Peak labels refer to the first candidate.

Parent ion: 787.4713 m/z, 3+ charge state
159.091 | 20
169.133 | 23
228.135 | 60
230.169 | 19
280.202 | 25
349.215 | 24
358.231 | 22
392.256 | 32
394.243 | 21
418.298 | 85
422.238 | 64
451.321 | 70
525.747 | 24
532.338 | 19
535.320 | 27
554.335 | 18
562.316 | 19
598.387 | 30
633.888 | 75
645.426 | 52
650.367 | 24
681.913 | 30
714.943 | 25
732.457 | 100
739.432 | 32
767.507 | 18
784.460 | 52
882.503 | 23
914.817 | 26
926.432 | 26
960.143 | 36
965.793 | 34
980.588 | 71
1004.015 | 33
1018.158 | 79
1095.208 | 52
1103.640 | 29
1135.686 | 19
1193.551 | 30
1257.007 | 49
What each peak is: 732.457 (b4), 418.298 (b1), 980.588 (y5), 451.321 (y1), 422.238 (PPLN internal), 784.460 (y3), 645.426 (b3), 598.387 (y2), 535.320 (PPLNL internal), 159.091 (W immonium), 1135.686 (b8-H2O), 532.338 (b2)
Suggested sequence: [+304.2071]-LNISPPLNLNPVWFK[+304.2071]
ID confidence: secure
Formula: C101[13C]14H180N22[15N]4O26
Monoisotopic mass: 2359.3913 Da
Intensity explained: 40%
Backbone bonds with an ion: 8 of 14
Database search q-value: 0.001
Species: Homo sapiens
Precursor neutral mass: 2359.392 Da
Cleavage: one end was not made by the enzyme
Order not fixed by the main ion series: P5-N10, P11-V12

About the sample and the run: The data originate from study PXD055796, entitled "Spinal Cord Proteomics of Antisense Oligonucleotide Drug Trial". Sample origin: Homo sapiens. Experimental condition: run type: fraction series; material: spinal cord tissue; extract: high-pH reversed-phase peptide fraction; fraction: 58. The protease used was trypsin. Instrument and fragmentation method: Orbitrap Astral, HCD.